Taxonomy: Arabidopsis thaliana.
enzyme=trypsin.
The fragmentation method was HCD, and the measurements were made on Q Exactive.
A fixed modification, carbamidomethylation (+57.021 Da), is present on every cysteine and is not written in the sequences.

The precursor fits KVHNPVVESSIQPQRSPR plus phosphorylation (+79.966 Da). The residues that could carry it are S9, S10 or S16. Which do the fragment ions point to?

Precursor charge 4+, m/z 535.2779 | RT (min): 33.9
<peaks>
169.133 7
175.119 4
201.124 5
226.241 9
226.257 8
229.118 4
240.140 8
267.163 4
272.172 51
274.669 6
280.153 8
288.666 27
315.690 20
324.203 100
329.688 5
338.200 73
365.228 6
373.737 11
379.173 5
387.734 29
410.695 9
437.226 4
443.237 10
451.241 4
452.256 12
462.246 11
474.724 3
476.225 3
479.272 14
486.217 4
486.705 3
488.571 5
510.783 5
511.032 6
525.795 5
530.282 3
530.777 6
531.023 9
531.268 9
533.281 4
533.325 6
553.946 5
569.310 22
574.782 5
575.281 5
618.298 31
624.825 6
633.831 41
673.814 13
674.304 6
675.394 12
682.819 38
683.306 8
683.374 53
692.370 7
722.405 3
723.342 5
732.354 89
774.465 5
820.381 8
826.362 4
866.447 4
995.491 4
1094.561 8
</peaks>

Assigned site S16: KVHNPVVESSIQPQRS[Phospho]PR. Placement on S16 fits y6^2 at 410.695, y8^2 at 531.268 and y6 at 820.381; placement on S10 does not. y6^2 at 410.695, y8^2 at 531.268 and y6 at 820.381 can be explained by S16 but not by S9.

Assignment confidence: confident
Annotation: y1 at 175.119; y2 at 272.172; y6 at 820.381; y6^2 at 410.695; y7^2 at 474.724; y8^2 at 531.268; y9^2 at 574.782; y10^2 at 618.298; y11^2 at 682.819; y12^2 at 732.354; y12^3 at 488.571; y14^3 at 553.946; b3 at 365.228; b4 at 479.272; b4^2 at 240.140; b5^2 at 288.666; b6 at 675.394; b6^2 at 338.200; b7 at 774.465; b7^2 at 387.734; b8^2 at 452.256; y6-H3PO4 at 722.405; y9-H3PO4^2 at 525.795; y10-H3PO4^2 at 569.310; y11-H3PO4^2 at 633.831; y11-H2O^2 at 673.814; y11-NH3^2 at 674.304; b4-NH3 at 462.246; b5-NH3^2 at 280.153; b6-NH3^2 at 329.688; b10-H2O^2 at 530.282; parent-H3PO4^4 at 510.783; parent-H2O^4 at 530.777; parent-NH3^4 at 531.023; internal SI at 201.124; internal VE at 229.118; parent-H3PO4^4 M+1 at 511.032; y9^2 M+1 at 575.281